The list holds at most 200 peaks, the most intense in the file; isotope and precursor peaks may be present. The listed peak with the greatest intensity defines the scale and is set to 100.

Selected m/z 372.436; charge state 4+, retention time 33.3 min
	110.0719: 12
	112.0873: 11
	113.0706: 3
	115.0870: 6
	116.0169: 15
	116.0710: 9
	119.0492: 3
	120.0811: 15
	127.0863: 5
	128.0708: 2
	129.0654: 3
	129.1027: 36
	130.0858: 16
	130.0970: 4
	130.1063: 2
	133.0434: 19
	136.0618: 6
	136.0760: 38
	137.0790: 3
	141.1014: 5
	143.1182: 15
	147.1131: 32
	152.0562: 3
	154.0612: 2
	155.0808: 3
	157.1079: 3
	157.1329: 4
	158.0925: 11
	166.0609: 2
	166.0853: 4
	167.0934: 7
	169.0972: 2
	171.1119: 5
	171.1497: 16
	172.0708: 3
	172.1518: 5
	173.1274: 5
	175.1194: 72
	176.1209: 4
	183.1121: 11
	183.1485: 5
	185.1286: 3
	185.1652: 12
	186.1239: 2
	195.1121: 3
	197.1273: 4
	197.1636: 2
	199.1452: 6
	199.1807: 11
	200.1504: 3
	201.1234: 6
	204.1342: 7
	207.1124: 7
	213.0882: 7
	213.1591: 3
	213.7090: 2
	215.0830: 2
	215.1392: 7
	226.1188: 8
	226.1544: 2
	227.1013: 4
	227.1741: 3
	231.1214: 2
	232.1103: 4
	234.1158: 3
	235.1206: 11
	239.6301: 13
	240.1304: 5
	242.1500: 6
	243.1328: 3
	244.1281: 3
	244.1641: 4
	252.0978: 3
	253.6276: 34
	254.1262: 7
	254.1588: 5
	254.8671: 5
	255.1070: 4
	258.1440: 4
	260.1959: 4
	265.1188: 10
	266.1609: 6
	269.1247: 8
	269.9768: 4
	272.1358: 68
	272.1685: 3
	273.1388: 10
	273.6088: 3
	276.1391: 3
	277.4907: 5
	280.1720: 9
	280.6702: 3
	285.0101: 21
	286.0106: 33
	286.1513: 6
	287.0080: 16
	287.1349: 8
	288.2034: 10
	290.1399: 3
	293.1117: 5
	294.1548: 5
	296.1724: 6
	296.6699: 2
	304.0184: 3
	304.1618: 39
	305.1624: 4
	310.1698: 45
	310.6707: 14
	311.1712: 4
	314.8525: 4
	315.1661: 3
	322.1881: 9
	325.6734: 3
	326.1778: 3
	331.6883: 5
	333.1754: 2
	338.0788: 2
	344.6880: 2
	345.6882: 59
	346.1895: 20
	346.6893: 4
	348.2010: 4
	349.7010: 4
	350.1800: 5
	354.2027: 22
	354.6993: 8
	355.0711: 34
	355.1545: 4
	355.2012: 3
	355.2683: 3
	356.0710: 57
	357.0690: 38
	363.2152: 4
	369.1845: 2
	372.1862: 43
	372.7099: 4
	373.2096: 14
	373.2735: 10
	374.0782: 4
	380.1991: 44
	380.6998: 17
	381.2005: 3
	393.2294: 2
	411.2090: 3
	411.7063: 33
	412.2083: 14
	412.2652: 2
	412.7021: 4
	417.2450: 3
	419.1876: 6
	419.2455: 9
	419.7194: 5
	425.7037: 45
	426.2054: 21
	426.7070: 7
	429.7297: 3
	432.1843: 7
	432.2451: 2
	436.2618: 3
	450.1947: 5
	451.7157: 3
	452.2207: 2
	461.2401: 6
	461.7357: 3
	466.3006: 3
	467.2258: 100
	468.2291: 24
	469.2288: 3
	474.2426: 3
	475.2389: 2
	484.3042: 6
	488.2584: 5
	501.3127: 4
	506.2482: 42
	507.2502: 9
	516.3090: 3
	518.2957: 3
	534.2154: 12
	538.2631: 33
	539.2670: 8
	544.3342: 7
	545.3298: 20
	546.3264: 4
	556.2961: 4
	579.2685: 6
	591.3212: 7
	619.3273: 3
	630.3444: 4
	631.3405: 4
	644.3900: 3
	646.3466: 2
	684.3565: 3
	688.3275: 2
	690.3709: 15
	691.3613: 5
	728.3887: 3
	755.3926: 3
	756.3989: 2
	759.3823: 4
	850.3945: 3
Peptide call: RDPHLAC(+57.02)VAYER, probability 99%
PTMs: carbamidomethylation on C7
Matched intensity: 45%
Measured neutral mass: 1485.715 Da
Order taken from the database: R1-D2
Marked peaks:
175.1194  y1
304.1618  y2
467.2258  y3
234.1158  y3²⁺
538.2631  y4
272.1358  b2
369.1845  b3
506.2482  b4
253.6276  b4²⁺
619.3273  b5
310.1698  b5²⁺
690.3709  b6
345.6882  b6²⁺
850.3945  b7
425.7037  b7²⁺
475.2389  b8²⁺
157.1079  y1-H2O
158.0925  y1-NH3
286.1513  y2-H2O
287.1349  y2-NH3
450.1947  y3-NH3
254.1262  b2-H2O
255.1070  b2-NH3
143.1182  int VA-CO
157.1329  int LA-CO
171.1119  int VA
185.1286  int LA
213.0882  int DP
235.1206  int PH
265.1188  int YE-CO
293.1117  int YE
322.1881  int HLA
348.2010  int PHL
579.2685  int PHLAC(+57.02)
110.0719  immonium H
112.0873  immonium R-NH3
133.0434  immonium C(cam)
136.0760  immonium Y
137.0790  immonium Y+i
176.1209  y1+i
273.1388  b2+i
305.1624  y2+i
310.6707  b5²⁺+i
311.1712  b5²⁺+2i
346.1895  b6²⁺+i
346.6893  b6²⁺+2i
426.2054  b7²⁺+i
426.7070  b7²⁺+2i
468.2291  y3+i
469.2288  y3+2i
507.2502  b4+i
539.2670  y4+i

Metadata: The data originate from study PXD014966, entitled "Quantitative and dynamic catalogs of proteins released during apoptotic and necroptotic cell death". The sample was obtained from Homo sapiens. The enzyme used for digestion was trypsin. Fragmentation = HCD.